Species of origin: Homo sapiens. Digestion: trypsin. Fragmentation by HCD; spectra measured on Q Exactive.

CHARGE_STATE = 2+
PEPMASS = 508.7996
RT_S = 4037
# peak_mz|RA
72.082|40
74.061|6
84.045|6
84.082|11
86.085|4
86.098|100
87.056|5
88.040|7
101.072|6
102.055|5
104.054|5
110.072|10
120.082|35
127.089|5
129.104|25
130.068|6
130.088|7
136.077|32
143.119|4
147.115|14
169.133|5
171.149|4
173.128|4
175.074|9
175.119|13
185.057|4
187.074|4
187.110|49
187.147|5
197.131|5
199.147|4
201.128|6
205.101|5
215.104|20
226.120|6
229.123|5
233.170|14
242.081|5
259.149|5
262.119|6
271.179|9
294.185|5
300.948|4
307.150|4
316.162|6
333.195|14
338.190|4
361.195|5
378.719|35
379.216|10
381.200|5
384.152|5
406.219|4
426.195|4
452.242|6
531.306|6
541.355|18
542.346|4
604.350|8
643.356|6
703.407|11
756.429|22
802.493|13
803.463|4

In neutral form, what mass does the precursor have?
1015.585 Da, from (m/z − 1.00728) × 2.

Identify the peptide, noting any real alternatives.
DVVVSAIWK
Confidence: 99%

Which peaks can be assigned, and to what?
72.082 = immonium V, 84.082 = immonium K-NH3, 86.098 = immonium L/I, 88.040 = a1, 129.104 = y1-H2O, 130.088 = y1-NH3, 147.115 = y1, 171.149 = int(VV-CO), 187.110 = a2, 199.147 = int(VV), 215.104 = b2, 316.162 = y2-NH3, 333.195 = y2, 604.350 = y5, 703.407 = y6, 802.493 = y7

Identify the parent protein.
Telomere-associated protein RIF1 (RIF1, Q5UIP0), residues 495 to 503.

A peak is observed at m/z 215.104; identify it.
Identity of m/z 215.104: b2 - the first 2 residues (DV), charge 1+.